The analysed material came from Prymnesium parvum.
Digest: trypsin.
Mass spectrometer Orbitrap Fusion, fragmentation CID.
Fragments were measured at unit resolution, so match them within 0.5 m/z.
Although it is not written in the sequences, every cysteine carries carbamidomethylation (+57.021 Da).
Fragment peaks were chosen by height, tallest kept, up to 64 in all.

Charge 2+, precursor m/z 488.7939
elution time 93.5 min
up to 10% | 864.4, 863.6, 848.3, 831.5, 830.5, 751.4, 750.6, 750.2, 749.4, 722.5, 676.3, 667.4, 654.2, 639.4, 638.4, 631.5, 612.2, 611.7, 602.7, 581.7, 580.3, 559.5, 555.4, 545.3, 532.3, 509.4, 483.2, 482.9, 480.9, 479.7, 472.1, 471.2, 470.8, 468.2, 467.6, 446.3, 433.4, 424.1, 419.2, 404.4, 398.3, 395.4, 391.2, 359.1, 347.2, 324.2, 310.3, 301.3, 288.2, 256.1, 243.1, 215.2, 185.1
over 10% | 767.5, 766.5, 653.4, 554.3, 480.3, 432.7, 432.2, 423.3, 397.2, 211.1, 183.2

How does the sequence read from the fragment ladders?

Precursor record: m/z 488.7939 | charge 2+ | neutral mass 975.573 Da.

y ladder (C-terminus first), start = water + proton (19.018):
y? 554.3: +535.3 = a gap, not read here
y? 653.4: +99.1 = V
y? 766.5: +113.1 = L/I
y? 863.6: +97.1 = P
The last y ion falls 113.0 short of MH+, which corresponds to L/I

b series, N-terminal end first, starting from the mass of a proton (1.007):
b2 211.1: +210.1 = a gap that could be L/I + P
b3 324.2: +113.1 = L/I
b4 423.3: +99.1 = V
b? 830.5: +407.2 = a gap, not read here
Whole peptide (MH+, less water) minus the last b ion: 128.1 = K/Q

So far the sequence reads LPLV<gap 407.2>(K/Q), with masses in place of the unread parts. Mass does not tell L from I, so L stands for either.

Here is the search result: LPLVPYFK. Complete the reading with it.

The gap of 407.2 is PYF, calculated 407.185.
Whole peptide: calculated 975.579 Da, measured 975.573.

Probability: 98%
Annotation: 183.2: a2+, 211.1: b2+, 324.2: b3+, 395.4: a4+, 423.3: b4+, 432.2: y7++, 480.3: precursor-H2O++, 554.3: y4+, 555.4: y4+ M+1, 653.4: y5+, 766.5: y6+, 767.5: y6+ M+1, 830.5: b7+, 863.6: y7+, 864.4: y7+ M+1